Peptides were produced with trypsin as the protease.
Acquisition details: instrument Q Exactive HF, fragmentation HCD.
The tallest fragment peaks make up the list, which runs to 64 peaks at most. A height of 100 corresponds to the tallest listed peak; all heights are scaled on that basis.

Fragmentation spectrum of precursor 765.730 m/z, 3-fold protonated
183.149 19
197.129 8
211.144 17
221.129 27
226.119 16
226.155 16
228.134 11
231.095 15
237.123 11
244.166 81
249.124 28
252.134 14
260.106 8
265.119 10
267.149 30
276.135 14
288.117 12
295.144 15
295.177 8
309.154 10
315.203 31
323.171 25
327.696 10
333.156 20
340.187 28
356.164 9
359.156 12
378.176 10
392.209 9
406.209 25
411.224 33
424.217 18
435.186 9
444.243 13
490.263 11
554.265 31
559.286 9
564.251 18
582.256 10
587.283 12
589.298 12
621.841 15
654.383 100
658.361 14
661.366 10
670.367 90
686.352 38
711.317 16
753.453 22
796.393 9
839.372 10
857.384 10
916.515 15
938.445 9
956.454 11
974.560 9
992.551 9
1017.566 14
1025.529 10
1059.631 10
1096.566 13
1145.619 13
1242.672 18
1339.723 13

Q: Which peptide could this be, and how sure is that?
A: FFTEGFQVPPGATYVPIEAPK (confidence 0.99)

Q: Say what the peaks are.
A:
internal PI-CO	183.15
internal VP	197.13
internal PI	211.14
internal FT-CO	221.13
internal PGA	226.12
y2-H2O	226.16
internal QV	228.13
internal TY-CO	237.12
y2	244.17
internal FT	249.12
internal PPG	252.13
internal TY	265.12
a2	267.15
internal FQ	276.14
internal TEG	288.12
b2	295.14
y3	315.20
internal PPGA	323.17
y6++	327.70
internal GFQ	333.16
internal PIE	340.19
internal PIEA	411.22
internal PPGAT	424.22
internal FTEG	435.19
y4	444.24
a5	554.27
b5-H2O	564.25
b5	582.26
internal PPGATY	587.28
internal PGATYV	589.30
y12++	621.84
y6	654.38
y13-H2O++	661.37
y13++	670.37
b6-H2O	711.32
y7	753.45
b7-H2O	839.37
b7	857.38
y8	916.52
b8-H2O	938.45
b8	956.45
y9	1017.57
y11	1145.62
y12	1242.67
y13	1339.72

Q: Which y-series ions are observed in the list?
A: y2, y3, y4, y6, y7, y8, y9, y11, y12 and y13.

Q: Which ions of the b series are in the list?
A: b2, b5, b7 and b8.

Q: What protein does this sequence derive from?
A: Probable NADH dehydrogenase [ubiquinone] iron-sulfur protein 2, mitochondrial (gas-1, Q93873, Caenorhabditis elegans), residues 403 to 423; it is shared, with other genes numbering 1.